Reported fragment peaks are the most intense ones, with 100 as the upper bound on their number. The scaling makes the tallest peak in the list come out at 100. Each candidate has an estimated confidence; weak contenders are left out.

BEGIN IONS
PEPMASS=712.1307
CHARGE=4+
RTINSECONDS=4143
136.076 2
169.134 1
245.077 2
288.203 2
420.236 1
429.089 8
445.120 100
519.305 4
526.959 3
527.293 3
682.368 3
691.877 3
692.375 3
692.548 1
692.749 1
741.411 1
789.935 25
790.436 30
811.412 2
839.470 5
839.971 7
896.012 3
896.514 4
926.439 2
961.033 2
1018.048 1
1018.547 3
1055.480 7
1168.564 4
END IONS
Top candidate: (itraq8)-DVYEDELVPVFETVGRIYELR
Posterior probability: 0.99
PTMs: an iTRAQ 8-plex tag on the N-terminus
Formula: C123[13C]7H201N30[15N]O40
Calculated monoisotopic mass: 2844.4852 Da
Precursor error: +3.0 ppm
Intensity explained: 50%
Bonds covered: 11 of 20
Protein: RNA-binding protein 47 (Rbm47, Q66H68)
Protein positions: 81-101
Peak labels:
ion	m/z
imm Y	136.08
y(2)	288.20
b(1)	420.24
b(2)	519.31
y(13)(3+)	526.96
y(13)(3+) iso1	527.29
b(3)	682.37
y(11)(2+)	691.88
y(11)(2+) iso1	692.38
y(12)(2+)	741.41
y(13)(2+)	789.94
y(13)(2+) iso1	790.44
b(4)	811.41
y(14)(2+)	839.47
y(14)(2+) iso1	839.97
y(15)(2+)	896.01
y(15)(2+) iso1	896.51
b(5)	926.44
y(17)(2+)	1018.05
y(17)(2+) iso1	1018.55
b(6)	1055.48
b(7)	1168.56

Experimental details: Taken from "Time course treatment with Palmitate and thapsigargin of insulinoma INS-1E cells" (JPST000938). The biological material was derived from Rattus rattus. Recorded for this sample: material: INS-1E insulinoma cells; strain: INS-1E. Proteolysis: trypsin. The mass spectrometer used was LTQ Orbitrap Velos, with HCD as the fragmentation method.